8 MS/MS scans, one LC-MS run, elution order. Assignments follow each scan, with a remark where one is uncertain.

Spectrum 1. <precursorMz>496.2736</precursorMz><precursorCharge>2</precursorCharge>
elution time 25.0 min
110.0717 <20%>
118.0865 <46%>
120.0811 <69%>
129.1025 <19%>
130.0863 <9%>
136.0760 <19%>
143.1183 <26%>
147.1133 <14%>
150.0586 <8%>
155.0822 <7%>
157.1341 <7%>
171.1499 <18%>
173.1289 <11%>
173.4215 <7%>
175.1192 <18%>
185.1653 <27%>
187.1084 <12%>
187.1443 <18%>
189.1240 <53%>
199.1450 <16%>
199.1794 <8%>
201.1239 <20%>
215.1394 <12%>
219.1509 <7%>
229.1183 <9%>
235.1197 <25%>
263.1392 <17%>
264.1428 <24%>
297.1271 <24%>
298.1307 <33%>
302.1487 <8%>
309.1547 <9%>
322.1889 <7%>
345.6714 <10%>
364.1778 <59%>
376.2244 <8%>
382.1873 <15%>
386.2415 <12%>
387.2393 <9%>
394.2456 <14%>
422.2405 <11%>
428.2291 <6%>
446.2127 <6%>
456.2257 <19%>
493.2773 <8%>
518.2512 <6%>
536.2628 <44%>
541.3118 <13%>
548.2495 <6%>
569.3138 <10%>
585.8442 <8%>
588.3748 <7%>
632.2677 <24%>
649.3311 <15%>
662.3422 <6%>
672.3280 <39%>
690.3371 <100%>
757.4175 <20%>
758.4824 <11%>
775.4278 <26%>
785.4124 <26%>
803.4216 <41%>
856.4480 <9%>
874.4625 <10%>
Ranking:
* HPFPGPGLAV	secure, 99%
Formula: C48H70N12O11; Precursor neutral mass: 990.533 Da
Fragment ions:
118.0865,y1 +V
189.1240,y2 +A
235.1197,b2 +HP
382.1873,b3 +F
536.2628,b5 +PG
690.3371,b7 +PG
345.6714,b7(2+)
803.4216,b8 +L
874.4625,b9 +A
364.1778,b3-H2O
518.2512,b5-H2O
672.3280,b7-H2O
785.4124,b8-H2O
856.4480,b9-H2O
662.3422,a7
775.4278,a8
155.0822,int PG
302.1487,int FPG
309.1547,int PGPG
422.2405,int PGPGL
493.2773,int PGPGLA
110.0717,imm. H
120.0811,imm. F

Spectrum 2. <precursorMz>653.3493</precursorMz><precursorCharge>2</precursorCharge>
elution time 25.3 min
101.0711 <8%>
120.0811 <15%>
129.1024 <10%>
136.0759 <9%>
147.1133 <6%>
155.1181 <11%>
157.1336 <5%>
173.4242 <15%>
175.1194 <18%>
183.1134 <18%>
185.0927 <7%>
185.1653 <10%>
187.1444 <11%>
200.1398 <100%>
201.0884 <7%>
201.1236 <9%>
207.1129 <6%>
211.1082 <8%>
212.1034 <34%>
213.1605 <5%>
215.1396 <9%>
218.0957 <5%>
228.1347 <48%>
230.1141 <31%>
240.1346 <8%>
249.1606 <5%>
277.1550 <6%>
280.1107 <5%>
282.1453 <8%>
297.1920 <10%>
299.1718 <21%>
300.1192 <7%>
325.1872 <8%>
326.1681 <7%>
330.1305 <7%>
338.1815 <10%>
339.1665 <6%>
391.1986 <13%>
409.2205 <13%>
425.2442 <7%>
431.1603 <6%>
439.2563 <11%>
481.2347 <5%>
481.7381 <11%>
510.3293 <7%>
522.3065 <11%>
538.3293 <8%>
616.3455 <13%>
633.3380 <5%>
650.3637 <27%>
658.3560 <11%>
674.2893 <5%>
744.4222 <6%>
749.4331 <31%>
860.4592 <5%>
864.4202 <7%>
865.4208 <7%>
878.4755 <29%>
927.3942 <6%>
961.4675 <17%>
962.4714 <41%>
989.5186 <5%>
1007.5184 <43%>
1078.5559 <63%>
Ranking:
* NLAEEVQIAYR	probable, 90%
Formula: C57H92N16O19; Precursor neutral mass: 1304.684 Da
Fragment ions:
175.1194,y1 +R
338.1815,y2 +Y
409.2205,y3 +A
522.3065,y4 +I
650.3637,y5 +Q
749.4331,y6 +V
878.4755,y7 +E
1007.5184,y8 +E
1078.5559,y9 +A
228.1347,b2 +NL
299.1718,b3 +A
633.3380,y5-NH3
860.4592,y7-H2O
211.1082,b2-NH3
282.1453,b3-NH3
200.1398,a2
201.0884,int AE
330.1305,int AEE
101.0711,imm. Q
136.0759,imm. Y

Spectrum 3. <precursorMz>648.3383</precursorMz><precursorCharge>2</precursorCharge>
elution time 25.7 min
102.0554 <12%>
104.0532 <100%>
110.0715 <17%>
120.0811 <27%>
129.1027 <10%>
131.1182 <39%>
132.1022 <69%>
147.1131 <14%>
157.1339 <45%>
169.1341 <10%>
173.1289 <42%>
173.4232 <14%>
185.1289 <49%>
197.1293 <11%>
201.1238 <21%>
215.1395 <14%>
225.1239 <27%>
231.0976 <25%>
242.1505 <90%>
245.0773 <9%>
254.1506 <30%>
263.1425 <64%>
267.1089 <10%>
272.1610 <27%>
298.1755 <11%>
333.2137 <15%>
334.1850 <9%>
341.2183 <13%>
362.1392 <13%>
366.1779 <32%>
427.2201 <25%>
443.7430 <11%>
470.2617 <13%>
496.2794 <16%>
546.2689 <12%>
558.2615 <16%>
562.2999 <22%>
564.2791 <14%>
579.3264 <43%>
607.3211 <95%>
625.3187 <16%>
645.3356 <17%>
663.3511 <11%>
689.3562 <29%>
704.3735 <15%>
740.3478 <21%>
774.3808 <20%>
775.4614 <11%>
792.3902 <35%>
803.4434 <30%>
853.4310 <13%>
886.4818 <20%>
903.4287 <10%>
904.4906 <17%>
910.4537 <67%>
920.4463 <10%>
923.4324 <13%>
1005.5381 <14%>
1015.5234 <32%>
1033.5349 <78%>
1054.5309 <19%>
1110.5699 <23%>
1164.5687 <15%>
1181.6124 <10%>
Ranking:
* IQVEHPVTEMI	secure, 99%
Formula: C57H94N14O18S; Precursor neutral mass: 1294.662 Da
Fragment ions:
132.1022,y1 +I
263.1425,y2 +M
689.3562,y6
1054.5309,y9 +VEH
242.1505,b2 +IQ
341.2183,b3 +V
470.2617,b4 +E
607.3211,b5 +H
704.3735,b6 +P
803.4434,b7 +V
904.4906,b8 +T
1033.5349,b9 +E
1164.5687,b10 +M
225.1239,b2-NH3
886.4818,b8-H2O
443.7430,b8-H2O(2+)
1015.5234,b9-H2O
579.3264,a5
1005.5381,a9
169.1341,int PV-CO
173.1289,int VT-CO
197.1293,int PV
201.1238,int VT
231.0976,int TE
267.1089,int EH
298.1755,int PVT
362.1392,int TEM
366.1779,int VEH
427.2201,int PVTE
558.2615,int PVTEM
102.0554,imm. E
104.0532,imm. M
110.0715,imm. H

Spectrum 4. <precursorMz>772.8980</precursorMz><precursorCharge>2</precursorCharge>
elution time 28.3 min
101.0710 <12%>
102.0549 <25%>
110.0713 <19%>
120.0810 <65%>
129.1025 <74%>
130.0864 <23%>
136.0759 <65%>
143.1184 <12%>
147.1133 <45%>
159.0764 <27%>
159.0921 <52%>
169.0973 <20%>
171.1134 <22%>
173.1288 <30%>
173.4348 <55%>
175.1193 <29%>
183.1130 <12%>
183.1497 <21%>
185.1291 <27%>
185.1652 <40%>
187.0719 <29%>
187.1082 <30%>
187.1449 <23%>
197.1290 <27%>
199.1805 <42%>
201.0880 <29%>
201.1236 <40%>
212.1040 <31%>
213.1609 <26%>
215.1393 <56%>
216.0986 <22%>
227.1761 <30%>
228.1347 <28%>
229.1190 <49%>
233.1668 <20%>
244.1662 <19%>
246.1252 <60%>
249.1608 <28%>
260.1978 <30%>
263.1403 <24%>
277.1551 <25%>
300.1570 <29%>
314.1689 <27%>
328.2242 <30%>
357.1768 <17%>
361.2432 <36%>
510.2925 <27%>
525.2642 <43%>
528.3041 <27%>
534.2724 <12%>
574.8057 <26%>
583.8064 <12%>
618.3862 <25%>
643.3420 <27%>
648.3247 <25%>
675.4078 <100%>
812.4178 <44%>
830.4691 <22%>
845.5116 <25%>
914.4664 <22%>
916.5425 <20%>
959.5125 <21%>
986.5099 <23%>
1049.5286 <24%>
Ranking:
* GEIGGTAEEDAAALIK	probable, 85%
Formula: C65H109N17O26; Precursor neutral mass: 1543.781 Da
Fragment ions:
147.1133,y1 +K
260.1978,y2 +I
830.4691,y8
959.5125,y9 +E
187.0719,b2 +GE
300.1570,b3 +I
357.1768,b4 +G
129.1025,y1-H2O
130.0864,y1-NH3
159.0764,a2
102.0549,imm. E

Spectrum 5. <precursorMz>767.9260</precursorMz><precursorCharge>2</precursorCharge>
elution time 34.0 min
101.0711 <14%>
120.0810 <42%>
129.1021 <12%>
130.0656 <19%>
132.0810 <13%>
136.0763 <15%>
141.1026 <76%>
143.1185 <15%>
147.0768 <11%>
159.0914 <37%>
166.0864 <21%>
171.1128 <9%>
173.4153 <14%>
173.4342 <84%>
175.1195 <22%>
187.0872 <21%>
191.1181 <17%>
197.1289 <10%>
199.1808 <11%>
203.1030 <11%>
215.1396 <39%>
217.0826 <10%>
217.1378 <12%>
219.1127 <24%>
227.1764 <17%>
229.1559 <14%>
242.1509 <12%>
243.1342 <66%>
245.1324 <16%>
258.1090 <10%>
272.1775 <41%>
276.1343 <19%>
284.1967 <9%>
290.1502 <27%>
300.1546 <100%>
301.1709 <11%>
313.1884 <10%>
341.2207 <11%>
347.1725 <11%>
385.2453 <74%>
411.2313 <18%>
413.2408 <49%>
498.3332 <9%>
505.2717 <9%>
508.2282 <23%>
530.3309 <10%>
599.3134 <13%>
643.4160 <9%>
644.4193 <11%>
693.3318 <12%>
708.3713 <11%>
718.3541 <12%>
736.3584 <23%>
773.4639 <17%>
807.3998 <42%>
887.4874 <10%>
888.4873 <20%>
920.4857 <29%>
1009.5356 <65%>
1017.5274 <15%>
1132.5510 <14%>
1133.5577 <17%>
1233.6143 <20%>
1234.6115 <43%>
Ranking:
* LEGIIPALETSHALA	uncertain, 60%
Precursor neutral mass: 1533.837 Da
Fragment ions:
411.2313,y4
599.3134,y6 +TS
1009.5356,y10
505.2717,y10(2+)
243.1342,b2 +LE
300.1546,b3 +G
413.2408,b4 +I
215.1396,a2
385.2453,a4
284.1967,int GII

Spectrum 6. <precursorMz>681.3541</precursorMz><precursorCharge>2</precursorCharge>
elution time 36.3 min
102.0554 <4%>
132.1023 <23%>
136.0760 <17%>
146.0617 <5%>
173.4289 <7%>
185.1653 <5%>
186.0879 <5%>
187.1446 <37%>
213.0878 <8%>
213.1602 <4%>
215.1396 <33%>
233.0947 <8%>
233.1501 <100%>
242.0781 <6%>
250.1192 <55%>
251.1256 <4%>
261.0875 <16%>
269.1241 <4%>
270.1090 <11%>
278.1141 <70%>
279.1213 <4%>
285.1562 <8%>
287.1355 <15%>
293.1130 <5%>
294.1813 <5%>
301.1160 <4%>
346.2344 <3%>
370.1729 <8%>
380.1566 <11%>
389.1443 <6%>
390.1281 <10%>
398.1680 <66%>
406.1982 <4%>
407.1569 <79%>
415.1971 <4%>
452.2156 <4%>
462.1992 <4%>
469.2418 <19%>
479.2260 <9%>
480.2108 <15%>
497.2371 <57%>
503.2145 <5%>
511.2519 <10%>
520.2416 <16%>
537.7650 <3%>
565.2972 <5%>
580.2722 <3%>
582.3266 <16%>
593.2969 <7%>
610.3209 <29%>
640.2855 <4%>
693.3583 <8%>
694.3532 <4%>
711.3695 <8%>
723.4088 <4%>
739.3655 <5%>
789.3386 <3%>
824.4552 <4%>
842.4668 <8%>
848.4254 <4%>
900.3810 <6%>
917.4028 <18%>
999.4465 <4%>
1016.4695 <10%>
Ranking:
* NYELPDGQVITI	secure, 99%
Formula: C61H96N14O21; Precursor neutral mass: 1360.694 Da
Fragment ions:
132.1023,y1 +I
233.1501,y2 +T
346.2344,y3 +I
842.4668,y8
278.1141,b2 +NY
407.1569,b3 +E
520.2416,b4 +L
789.3386,b7 +PDG
917.4028,b8 +Q
1016.4695,b9 +V
215.1396,y2-H2O
824.4552,y8-H2O
261.0875,b2-NH3
389.1443,b3-H2O
390.1281,b3-NH3
503.2145,b4-NH3
900.3810,b8-NH3
999.4465,b9-NH3
250.1192,a2
185.1653,int VI-CO
186.0879,int GQ
213.0878,int PD
213.1602,int VI
270.1090,int PDG
285.1562,int GQV
293.1130,int YE
301.1160,int DGQ
398.1680,int PDGQ
406.1982,int YEL
497.2371,int PDGQV
610.3209,int PDGQVI
102.0554,imm. E
136.0760,imm. Y

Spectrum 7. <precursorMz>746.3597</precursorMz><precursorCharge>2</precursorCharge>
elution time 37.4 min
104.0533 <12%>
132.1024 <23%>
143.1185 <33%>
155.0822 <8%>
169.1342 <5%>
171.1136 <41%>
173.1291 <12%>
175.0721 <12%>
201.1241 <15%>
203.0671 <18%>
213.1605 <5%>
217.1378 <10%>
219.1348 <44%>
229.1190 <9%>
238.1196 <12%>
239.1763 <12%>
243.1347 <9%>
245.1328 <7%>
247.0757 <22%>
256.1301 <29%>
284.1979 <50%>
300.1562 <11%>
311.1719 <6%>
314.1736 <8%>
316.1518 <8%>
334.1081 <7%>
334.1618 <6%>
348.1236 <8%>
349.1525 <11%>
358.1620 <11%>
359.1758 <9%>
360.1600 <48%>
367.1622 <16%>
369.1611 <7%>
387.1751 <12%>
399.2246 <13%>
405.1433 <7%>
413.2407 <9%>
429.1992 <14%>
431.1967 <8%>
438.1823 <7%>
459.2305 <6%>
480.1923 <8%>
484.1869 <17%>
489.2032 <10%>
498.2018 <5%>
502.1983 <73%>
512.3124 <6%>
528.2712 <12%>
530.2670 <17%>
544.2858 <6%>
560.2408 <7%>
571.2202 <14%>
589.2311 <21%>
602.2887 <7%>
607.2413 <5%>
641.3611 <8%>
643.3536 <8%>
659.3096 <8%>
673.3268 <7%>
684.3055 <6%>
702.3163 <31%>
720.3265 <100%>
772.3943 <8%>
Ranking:
* AVLMDLEPGTMDSL	uncertain, 50%
* AVLMDLEPGTMDSI	uncertain, 50%
Leucine and isoleucine cannot be told apart here.
Precursor neutral mass: 1490.705 Da
Fragment ions (best match):
132.1024,y1 +L
219.1348,y2 +S
334.1618,y3 +D
720.3265,y7
171.1136,b2 +AV
284.1979,b3 +L
530.2670,b5 +MD
643.3536,b6 +L
772.3943,b7 +E
201.1241,y2-H2O
316.1518,y3-H2O
702.3163,y7-H2O
143.1185,a2
238.1196,int PGT-H2O
256.1301,int PGT
334.1081,int MDS
348.1236,int TMD
358.1620,int DLE
360.1600,int LMD
405.1433,int GTMD
459.2305,int VLMD
489.2032,int MDLE
502.1983,int PGTMD
589.2311,int PGTMDS
104.0533,imm. M

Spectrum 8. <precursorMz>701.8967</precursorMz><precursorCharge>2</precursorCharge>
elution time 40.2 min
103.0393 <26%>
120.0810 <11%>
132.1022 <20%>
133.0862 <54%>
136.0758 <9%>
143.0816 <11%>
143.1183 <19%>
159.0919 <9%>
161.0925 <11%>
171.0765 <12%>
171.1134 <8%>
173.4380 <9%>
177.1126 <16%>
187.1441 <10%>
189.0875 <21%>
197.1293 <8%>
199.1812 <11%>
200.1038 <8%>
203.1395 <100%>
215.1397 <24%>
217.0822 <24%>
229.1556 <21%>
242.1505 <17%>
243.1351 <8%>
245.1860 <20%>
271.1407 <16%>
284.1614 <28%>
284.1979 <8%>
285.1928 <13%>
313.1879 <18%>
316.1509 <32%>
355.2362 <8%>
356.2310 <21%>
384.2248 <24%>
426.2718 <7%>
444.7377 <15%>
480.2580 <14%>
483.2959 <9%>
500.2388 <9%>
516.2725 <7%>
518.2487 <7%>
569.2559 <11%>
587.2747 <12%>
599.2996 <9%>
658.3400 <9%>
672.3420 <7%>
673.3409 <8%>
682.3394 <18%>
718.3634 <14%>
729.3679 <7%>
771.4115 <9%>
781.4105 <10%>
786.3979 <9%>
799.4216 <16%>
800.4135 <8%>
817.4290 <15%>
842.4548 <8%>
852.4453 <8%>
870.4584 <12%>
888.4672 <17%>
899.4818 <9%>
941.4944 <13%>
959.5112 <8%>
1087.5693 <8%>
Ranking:
* STLTDSLVAAAGIIA	secure, 99%
Formula: C61H107N15O22; Precursor neutral mass: 1401.779 Da
Fragment ions:
203.1395,y2 +IA
189.0875,b2 +ST
518.2487,b5 +LTD
718.3634,b7 +SL
817.4290,b8 +V
888.4672,b9 +A
959.5112,b10 +A
1087.5693,b12 +AG
355.2362,y4-H2O
171.0765,b2-H2O
284.1614,b3-H2O
500.2388,b5-H2O
587.2747,b6-H2O
799.4216,b8-H2O
870.4584,b9-H2O
941.4944,b10-H2O
161.0925,a2
200.1038,int AAG
242.1505,int VAA
271.1407,int AAAG
284.1979,int LVA
313.1879,int VAAA
316.1509,int DSL

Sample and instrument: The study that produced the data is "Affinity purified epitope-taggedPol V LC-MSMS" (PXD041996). Taxonomy: Arabidopsis thaliana. Experimental condition: strain: T87 cell line; material: cultured cells; genotype: stably expressing 3xFLAG-10xHis-NRPE1 and GFP; extract: anti-FLAG affinity purified Pol V complex; medium: JPL3 medium. Digestion protease: trypsin. MS instrument: Q Exactive | fragmentation: HCD.